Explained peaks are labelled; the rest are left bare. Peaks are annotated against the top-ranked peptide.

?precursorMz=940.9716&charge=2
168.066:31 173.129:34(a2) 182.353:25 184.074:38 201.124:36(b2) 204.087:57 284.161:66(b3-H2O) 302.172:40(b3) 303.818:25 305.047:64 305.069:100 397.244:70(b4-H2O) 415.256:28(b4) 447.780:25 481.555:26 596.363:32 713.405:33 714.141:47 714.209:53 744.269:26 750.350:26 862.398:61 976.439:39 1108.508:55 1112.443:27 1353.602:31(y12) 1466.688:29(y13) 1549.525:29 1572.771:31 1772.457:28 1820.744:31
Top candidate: SLTLLMNPDTKGTFDVE - highly likely
PTMs: none; Formula: C82H133N19O29S; Theoretical neutral mass: 1879.9237 Da; Share of listed intensity explained: 27%; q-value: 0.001; Source protein: Ceruloplasmin (Cp, Q61147); Taxon: Mus musculus; Measured neutral mass: 1879.929 Da; Residues whose order the peaks leave open: S1-L2, M6-E17

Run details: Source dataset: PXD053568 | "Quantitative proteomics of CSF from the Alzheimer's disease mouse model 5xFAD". Sample species: Mus musculus. Experimental condition: material: cerebrospinal fluid. Cleavage enzyme: trypsin. Which instrument and fragmentation? Q Exactive HF and HCD.